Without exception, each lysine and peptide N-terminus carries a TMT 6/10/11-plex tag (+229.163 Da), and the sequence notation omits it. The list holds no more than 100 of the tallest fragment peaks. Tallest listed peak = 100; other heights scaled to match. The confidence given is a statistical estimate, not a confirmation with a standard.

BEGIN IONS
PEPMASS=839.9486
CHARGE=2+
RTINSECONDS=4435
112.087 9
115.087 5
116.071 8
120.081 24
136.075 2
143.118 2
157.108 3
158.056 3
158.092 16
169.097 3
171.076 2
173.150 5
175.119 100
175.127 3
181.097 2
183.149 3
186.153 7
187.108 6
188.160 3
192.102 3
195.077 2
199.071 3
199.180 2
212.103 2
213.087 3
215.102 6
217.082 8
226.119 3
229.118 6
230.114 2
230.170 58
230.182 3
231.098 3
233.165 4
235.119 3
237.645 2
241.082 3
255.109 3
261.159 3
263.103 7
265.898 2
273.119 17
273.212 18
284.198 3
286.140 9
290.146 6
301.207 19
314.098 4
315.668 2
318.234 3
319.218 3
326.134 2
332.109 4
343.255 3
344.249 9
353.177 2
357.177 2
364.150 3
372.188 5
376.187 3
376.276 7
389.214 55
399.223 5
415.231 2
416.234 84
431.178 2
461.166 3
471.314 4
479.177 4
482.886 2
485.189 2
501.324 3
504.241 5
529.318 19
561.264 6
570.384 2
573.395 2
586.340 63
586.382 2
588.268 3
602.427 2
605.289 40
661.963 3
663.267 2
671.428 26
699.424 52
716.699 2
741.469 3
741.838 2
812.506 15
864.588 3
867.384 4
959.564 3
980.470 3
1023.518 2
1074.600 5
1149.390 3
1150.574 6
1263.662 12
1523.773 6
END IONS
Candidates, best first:
- ADLGIIFDTDVDR (99%)
Precursor error: +3.0 ppm | Backbone bonds with an ion: 11 of 12 | Neutral mass: 1677.883 Da | Order taken from the database: F7-D8
Annotated peaks:
175.12	y(1)
416.23	b(2)
586.34	b(4)
230.17	intact tag
389.21	y(3)
699.42	b(5)
605.29	y(5)
671.43	a(5)
120.08	F immonium
301.21	b(1)
529.32	b(3)
273.21	a(1)
273.12	y(2)-NH3
158.09	y(1)-NH3
812.51	b(6)
1263.66	y(11)
112.09	R-NH3 immonium
286.14	internal DLG
217.08	internal DT
263.10	internal FD
187.11	internal DV-CO
215.10	internal DV
229.12	internal DL
290.15	y(2)
1150.57	y(10)
504.24	y(4)
372.19	y(3)-NH3
1074.60	b(8)
399.22	internal DLGI
479.18	internal FDTD
332.11	internal DTD
233.17	internal IF-CO
314.10	internal DTD-H2O
867.38	y(7)
284.20	internal LGI
376.19	internal IFD
199.07	internal DT-H2O
157.11	y(1)-H2O
501.32	a(3)
980.47	y(8)
261.16	internal IF
364.15	internal FDT
588.27	y(5)-NH3
431.18	internal DTDV

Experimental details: The sample was obtained from Lathyrus oleraceus subsp. oleraceus. Conditions of this sample: material: seed protein isolate. Protease for the digest: trypsin. Note that the data were acquired on Q Exactive with HCD fragmentation.